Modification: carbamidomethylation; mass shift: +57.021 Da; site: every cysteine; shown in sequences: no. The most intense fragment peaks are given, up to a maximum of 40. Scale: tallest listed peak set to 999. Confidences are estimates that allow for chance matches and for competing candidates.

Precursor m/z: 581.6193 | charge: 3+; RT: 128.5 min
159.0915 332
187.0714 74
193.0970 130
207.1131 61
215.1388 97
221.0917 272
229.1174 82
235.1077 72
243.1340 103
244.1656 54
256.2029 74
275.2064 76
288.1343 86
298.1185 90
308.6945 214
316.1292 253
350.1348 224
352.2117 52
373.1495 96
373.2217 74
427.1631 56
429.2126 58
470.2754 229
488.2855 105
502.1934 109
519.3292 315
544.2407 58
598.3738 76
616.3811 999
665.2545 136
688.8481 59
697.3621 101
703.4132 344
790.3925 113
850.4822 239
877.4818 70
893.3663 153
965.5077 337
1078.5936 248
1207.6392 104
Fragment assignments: 159.0915: imm W, 187.0714: int(GE), 193.0970: a2, 207.1131: int(FS-CO), 215.1388: int(EL-CO), 221.0917: b2, 229.1174: int(LD), 235.1077: int(FS), 243.1340: int(EL), 275.2064: y2, 288.1343: int(EW-CO), 298.1185: int(EW-H2O), 308.6945: y5++, 316.1292: int(EW), 350.1348: b3, 352.2117: y6++, 373.1495: int(GEW), 373.2217: int(PFK), 429.2126: int(WEL), 470.2754: int(PPFK), 502.1934: int(GEWE), 519.3292: y4, 544.2407: int(WELD), 616.3811: y5, 665.2545: b5, 688.8481: y11-NH3++, 697.3621: y11++, 703.4132: y6, 790.3925: y13++, 850.4822: y7, 893.3663: b7, 965.5077: y8, 1078.5936: y9, 1207.6392: y10
ID: YGEWELDFSPPFKK
Confidence in the match: almost certain, 99%
Could also be: -
Modifications: none
Formula: C85H115N17O23
Theoretical neutral mass: 1741.8352 Da
Mass error: +0.5 ppm
Explained intensity: 93%
Backbone bonds with an ion: 11 of 13
Source protein: Lysine--tRNA ligase (lysS, O67258)
Residues: 399-412
Precursor neutral mass: 1741.836 Da
Residues whose order the peaks leave open: P11-F12

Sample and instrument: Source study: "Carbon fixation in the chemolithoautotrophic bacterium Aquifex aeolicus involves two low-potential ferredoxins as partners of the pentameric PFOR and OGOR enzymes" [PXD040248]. Sampled organism(s): Aquifex aeolicus. Sample conditions: strain: VF5; material: cells; medium: SME mineral medium with H2/CO2 and thiosulfate; time: late exponential phase; extract: soluble fraction. Enzyme used for proteolysis: trypsin. The spectra come from Q Exactive, and fragmentation was by HCD.